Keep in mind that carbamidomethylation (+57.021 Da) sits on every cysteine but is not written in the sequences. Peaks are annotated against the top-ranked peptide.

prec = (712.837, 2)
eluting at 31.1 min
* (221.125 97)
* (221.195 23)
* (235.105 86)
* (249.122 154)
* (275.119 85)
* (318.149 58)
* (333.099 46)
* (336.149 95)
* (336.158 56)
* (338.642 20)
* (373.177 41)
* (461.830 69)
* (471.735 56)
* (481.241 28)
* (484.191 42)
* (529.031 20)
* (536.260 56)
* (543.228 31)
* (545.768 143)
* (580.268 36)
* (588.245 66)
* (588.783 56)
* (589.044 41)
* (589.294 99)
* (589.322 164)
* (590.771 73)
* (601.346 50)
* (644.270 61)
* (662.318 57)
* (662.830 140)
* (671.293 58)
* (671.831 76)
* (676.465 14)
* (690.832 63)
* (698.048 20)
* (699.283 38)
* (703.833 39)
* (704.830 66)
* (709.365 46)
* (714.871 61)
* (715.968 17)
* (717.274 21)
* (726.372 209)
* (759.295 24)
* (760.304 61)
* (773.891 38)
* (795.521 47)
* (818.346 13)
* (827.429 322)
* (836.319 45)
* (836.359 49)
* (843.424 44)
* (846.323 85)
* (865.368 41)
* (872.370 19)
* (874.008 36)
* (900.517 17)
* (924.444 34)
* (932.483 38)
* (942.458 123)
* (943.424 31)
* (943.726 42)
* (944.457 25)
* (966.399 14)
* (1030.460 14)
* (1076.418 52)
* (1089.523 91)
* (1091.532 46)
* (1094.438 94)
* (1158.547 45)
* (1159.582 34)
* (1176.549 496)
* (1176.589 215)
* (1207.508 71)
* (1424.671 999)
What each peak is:
1424.671,parent
1176.549,y10
827.429,y7
726.372,y6
589.322,y5
249.122,b2
942.458,y8
221.125,a2
1094.438,b9
1089.523,y9
1207.508,b10
318.149,b3-18
662.318,y11^2
336.158,b3
471.735,y8^2
536.260,y9-18^2
588.783,y10^2
1076.418,b9-18
836.359,b7
709.365,y6-17
1158.547,y10-18
703.833,parent-18^2
580.268,y10-17^2
924.444,y8-18
818.346,b7-18
Rank 1: TFSFDTHEELAK
P(correct): 0.99
Mods: none | Formula: C64H93N15O22 | Monoisotopic mass: 1423.6620 Da | Share of listed intensity explained: 57% | Backbone bonds with an ion: 9 of 11 | Source protein: ornithine decarboxylase (CCNA_00365, A0A0H3C6N1) | Protein positions: 110-121 | Taxon: Caulobacter vibrioides | Residues the ladder does not order: A11-K12

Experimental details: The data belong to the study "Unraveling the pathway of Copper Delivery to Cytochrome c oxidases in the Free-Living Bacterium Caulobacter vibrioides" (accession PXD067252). The biological material was derived from Caulobacter vibrioides NA1000. Sample details: strain: NA1000; material: whole cells. enzyme=trypsin. Which instrument? timsTOF Pro.